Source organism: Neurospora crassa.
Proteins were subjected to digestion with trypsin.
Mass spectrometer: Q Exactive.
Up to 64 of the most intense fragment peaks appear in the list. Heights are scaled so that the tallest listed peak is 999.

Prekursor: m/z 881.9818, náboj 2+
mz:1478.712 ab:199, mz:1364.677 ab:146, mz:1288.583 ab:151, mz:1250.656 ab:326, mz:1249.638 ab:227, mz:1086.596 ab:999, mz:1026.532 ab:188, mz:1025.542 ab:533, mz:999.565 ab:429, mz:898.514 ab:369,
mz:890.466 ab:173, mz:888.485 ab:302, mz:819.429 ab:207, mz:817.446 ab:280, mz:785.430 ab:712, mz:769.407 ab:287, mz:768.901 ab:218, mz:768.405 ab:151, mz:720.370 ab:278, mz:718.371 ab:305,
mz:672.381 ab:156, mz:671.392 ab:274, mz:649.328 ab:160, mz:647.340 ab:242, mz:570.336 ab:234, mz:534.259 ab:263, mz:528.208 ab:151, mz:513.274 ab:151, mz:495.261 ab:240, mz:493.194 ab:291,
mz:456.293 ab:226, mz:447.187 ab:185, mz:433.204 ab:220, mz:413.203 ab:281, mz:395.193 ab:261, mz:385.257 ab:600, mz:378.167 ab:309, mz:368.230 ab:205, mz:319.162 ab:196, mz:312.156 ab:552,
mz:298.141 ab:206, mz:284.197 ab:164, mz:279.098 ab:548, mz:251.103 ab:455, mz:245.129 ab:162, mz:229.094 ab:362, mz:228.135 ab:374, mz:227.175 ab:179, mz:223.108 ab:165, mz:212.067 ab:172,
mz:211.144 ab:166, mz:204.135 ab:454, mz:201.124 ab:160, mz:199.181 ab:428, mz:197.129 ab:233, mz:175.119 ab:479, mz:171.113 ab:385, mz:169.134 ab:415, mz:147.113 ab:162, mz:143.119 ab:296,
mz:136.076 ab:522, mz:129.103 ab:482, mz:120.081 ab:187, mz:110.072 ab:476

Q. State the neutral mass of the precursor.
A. From (m/z − 1.00728) × 2 we get 1761.949 Da.

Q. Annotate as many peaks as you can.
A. y1 (147.113); y2 (204.135); y3 (319.162); y4 (433.204); y5 (534.259); y6 (647.340); y7 (718.371); y8 (817.446); y9 (888.485); y10 (1025.542); y10++ (513.274); y14++ (720.370); y15++ (768.901); b2 (227.175); y1-H2O (129.103); a2 (199.181); int VAL (284.197); int PVD (312.156); int PVDT (413.203); int PVDTVH (649.328); imm. H (110.072); y15++ iso1 (769.407)

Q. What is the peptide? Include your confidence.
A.
1. LLPVDTVHAVALTNDGK, probability 90%

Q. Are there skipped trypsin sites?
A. The peptide contains none.

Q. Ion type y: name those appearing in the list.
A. y1, y2, y3, y4, y5, y6, y7, y8, y9, y10, y14 and y15.